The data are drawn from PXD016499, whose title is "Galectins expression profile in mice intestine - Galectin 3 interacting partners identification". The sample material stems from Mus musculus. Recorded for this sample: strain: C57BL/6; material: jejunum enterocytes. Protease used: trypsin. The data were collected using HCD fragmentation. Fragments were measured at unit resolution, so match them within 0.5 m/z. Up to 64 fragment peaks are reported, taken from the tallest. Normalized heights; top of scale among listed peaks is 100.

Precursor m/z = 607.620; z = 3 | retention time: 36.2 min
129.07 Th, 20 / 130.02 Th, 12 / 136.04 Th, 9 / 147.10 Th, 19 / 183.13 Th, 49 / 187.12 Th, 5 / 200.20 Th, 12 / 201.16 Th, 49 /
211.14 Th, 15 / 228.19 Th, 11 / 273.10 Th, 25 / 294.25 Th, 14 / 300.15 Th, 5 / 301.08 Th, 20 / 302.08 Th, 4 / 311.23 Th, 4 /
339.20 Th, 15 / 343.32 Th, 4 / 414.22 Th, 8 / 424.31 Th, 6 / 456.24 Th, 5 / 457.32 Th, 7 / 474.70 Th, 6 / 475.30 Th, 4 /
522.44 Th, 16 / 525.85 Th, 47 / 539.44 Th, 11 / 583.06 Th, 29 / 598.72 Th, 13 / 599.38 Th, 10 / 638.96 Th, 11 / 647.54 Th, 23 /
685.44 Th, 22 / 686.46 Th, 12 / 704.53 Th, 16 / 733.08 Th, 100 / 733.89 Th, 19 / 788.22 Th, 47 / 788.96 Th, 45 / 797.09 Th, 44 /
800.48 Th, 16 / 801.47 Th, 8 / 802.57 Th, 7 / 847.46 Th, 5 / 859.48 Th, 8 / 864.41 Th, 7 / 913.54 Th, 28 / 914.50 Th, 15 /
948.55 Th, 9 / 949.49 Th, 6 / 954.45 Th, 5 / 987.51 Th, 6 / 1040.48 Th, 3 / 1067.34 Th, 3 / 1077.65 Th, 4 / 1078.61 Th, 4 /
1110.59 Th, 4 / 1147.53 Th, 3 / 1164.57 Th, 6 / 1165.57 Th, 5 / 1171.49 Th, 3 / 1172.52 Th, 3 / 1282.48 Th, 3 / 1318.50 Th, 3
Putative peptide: EVQGNESETFRSYFK
Confidence in the match: 0.99
Formula: C80H117N21O28 | Calculated monoisotopic mass: 1819.8377 Da | Source protein: Villin-1 (Vil1, Q62468) | Residues: 98-112 | Measured neutral mass: 1819.838 Da
Ions assigned:
y1-H2O	129.07
imm Y	136.04
y1	147.10
a2	201.16
b2-H2O	211.14
y4(2+)	273.10
y2	294.25
b3-H2O	339.20
b4	414.22
y6(2+)	424.31
y3	457.32
y7(2+)	474.70
y13-H2O(3+)	525.85
y8(2+)	539.44
y9(2+)	583.06
y10(2+)	647.54
y11(2+)	704.53
y12(2+)	733.08
y13(2+)	797.09
y6	847.46
y7	948.55
y7 13C	949.49
y8	1077.65
y8 13C	1078.61
y9-NH3	1147.53
y9	1164.57
y9 13C	1165.57